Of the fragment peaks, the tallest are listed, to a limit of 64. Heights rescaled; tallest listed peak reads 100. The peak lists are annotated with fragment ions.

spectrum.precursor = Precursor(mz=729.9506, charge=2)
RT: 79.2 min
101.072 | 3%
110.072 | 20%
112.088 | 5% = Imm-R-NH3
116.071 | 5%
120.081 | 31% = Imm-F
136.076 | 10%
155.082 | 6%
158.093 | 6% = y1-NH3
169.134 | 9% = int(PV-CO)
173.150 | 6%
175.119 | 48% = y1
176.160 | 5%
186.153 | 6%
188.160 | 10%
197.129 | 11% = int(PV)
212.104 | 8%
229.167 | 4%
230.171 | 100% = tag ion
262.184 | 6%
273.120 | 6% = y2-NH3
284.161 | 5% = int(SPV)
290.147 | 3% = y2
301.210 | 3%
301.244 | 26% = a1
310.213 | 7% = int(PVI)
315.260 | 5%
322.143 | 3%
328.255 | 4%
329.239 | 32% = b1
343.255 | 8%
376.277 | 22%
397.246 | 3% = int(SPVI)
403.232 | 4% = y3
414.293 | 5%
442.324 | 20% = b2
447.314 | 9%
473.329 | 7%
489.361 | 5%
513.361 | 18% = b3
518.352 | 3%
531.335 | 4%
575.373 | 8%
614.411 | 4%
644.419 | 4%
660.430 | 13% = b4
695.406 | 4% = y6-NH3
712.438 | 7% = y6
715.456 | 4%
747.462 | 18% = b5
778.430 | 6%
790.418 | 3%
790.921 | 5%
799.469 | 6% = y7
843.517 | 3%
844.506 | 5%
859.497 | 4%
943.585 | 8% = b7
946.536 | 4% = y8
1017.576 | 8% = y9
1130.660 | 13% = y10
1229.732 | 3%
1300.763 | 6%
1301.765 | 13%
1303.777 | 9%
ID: [TMT6plex]-VLAFSPVIIDR
ID confidence: 99%
PTMs: a TMT 6/10/11-plex tag on the N-terminus
Formula: C66[13C]4H116N15[15N]O17
Precursor mass error: +3.9 ppm
Intensity explained: 63%
Bond coverage: 9 of 10
From protein: Caspase recruitment domain-containing protein 19 (Card19, Q9D1I2)
Location: 156-166
Order taken from the database: P6-V7

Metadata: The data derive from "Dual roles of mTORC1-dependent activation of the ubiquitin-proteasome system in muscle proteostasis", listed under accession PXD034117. Species sampled: Mus musculus. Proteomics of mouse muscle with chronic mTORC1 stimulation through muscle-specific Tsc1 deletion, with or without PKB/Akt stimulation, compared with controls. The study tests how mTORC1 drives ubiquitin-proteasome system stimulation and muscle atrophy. Protein cleavage by trypsin. Data acquired on Q Exactive HF.